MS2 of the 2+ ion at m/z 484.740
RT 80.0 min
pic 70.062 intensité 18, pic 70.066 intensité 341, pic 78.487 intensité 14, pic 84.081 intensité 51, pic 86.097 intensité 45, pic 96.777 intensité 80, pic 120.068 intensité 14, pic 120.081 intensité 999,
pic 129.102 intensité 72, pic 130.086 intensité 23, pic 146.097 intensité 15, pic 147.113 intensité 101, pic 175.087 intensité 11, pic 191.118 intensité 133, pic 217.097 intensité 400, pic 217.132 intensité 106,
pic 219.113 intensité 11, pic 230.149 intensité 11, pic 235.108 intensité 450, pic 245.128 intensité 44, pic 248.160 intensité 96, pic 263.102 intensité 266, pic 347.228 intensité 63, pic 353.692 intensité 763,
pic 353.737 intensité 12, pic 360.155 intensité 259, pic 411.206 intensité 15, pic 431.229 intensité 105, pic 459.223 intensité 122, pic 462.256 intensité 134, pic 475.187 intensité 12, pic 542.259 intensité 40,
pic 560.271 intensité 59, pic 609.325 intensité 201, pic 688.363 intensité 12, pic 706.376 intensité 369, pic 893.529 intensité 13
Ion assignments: y1 +K 147.11 | y2 +T 248.16 | y3 +V 347.23 | y4 +D 462.26 | y5 +F 609.33 | y6 +P 706.38 | y6^2+ 353.69 | y7^2+ +D 411.21 | b2 +FD 263.10 | b3 +P 360.16 | y1-H2O 129.10 | y1-NH3 130.09 | y2-H2O 230.15 | y6-H2O 688.36 | a2 235.11 | internal PF-CO 217.13 | internal PF 245.13 | internal PFDV 459.22 | internal PFDVT 560.27 | imm. P 70.07 | imm. K-NH3 84.08 | imm. F 120.08
Rank 1: FDPFDVTK [0.99]
Matched intensity: 83%
Taxon: Bacillus subtilis
Precursor neutral mass: 967.465 Da
Residues the ladder does not order: none

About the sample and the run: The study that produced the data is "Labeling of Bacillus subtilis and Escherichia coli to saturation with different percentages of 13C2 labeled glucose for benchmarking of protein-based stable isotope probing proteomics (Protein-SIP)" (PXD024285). Species in the dataset: Escherichia coli and Bacillus subtilis subsp. subtilis 6051-HGW. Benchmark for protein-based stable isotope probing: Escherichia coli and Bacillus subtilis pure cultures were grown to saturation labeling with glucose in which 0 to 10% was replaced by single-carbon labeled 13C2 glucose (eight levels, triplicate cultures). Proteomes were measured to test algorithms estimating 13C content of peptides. Sample details: strain: ATCC 6051; material: cells; medium: Bacillus minimal medium with glucose; treatment: glucose-2-13C labeling; dose: 0% 13C2 glucose (natural abundance). Enzyme used for proteolysis: trypsin. Instrument: Q Exactive Plus; fragmentation: HCD.